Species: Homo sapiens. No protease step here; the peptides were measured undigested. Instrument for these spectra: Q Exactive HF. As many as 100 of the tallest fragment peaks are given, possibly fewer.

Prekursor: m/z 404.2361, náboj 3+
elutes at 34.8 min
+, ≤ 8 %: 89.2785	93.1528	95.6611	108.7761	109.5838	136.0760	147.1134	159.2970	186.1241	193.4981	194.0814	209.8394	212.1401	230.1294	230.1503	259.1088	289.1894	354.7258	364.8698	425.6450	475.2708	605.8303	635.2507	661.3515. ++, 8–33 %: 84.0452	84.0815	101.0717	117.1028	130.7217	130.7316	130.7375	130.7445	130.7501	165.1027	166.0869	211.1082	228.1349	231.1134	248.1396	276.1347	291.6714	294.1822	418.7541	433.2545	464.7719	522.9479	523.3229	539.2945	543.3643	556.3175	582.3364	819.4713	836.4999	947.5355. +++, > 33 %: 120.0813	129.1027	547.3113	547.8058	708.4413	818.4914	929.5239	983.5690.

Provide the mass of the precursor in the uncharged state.
Computed: 1209.686 Da. Method: (m/z − 1.00728) × 3.

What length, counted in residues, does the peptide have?
It has 10 residues.

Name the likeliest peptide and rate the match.
VQFQGKKTKF
How sure: high, 99%

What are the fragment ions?
- y(1), 166.0869
- y(2), 294.1822
- y(4), 523.3229
- y(6), 708.4413
- y(6)++, 354.7258
- y(7), 836.4999
- y(7)++, 418.7541
- y(8), 983.5690
- y(9)++, 556.3175
- b(2), 228.1349
- y(7)-H2O, 818.4914
- y(7)-NH3, 819.4713
- y(9)-H2O++, 547.3113
- y(9)-NH3++, 547.8058
- b(2)-NH3, 211.1082
- int. GK, 186.1241
- int. KT-H2O, 212.1401
- int. KT, 230.1503
- int. QF-CO, 248.1396
- int. QF, 276.1347
- imm. Q-NH3, 84.0452
- imm. K-NH3, 84.0815
- imm. Q, 101.0717
- imm. F, 120.0813

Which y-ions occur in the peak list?
y1, y2, y4, y6, y7, y8 and y9.

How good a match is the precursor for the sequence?
Compared with the calculated m/z (404.2363), the error amounts to -0.4 ppm.